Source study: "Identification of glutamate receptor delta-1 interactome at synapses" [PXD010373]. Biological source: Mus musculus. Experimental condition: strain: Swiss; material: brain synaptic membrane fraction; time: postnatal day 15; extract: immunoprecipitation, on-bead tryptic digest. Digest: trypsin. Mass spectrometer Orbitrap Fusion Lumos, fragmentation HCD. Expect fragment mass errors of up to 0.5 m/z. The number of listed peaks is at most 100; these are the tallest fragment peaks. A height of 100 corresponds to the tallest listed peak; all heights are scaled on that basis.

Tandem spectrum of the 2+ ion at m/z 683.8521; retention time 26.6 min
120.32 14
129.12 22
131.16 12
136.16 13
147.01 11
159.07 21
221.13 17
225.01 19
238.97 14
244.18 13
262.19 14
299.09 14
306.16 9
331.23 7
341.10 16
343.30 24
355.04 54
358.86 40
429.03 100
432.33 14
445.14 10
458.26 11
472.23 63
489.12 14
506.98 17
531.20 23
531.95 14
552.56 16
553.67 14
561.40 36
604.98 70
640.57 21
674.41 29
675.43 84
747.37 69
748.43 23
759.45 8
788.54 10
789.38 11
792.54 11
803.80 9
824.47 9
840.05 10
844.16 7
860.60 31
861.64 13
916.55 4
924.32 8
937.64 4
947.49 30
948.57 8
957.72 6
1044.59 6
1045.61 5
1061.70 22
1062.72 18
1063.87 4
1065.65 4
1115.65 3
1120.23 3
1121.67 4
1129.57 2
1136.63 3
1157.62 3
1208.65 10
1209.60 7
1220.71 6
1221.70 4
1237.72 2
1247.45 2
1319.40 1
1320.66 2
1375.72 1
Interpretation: SAFNSISVEREK, probability 99%
Modifications: none; Molecular formula: C58H95N17O21; Monoisotopic mass: 1365.6888 Da; Error: +0.6 ppm; Bond coverage: 9 of 11; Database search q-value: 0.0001; Measured neutral mass: 1365.690 Da; Stretches of unproven order: S7-V8, R10-E11
Assignments:
ion	m/z
Imm-F	120.32
y1-18	129.12
a2	131.16
y1	147.01
b2	159.07
b3	306.16
y3	432.33
b5-18	489.12
b5	506.98
y9(2+)	531.20
y4	561.40
y10(2+)	604.98
y11(2+)	640.57
y6	747.37
y6 13C	748.43
b8-17	789.38
y7	860.60
y7 13C	861.64
y8	947.49
y8 13C	948.57
y9-17	1044.59
y9-17 13C	1045.61
y9	1061.70
y9 13C	1062.72
y10	1208.65
y10 13C	1209.60
b11	1220.71
b11 13C	1221.70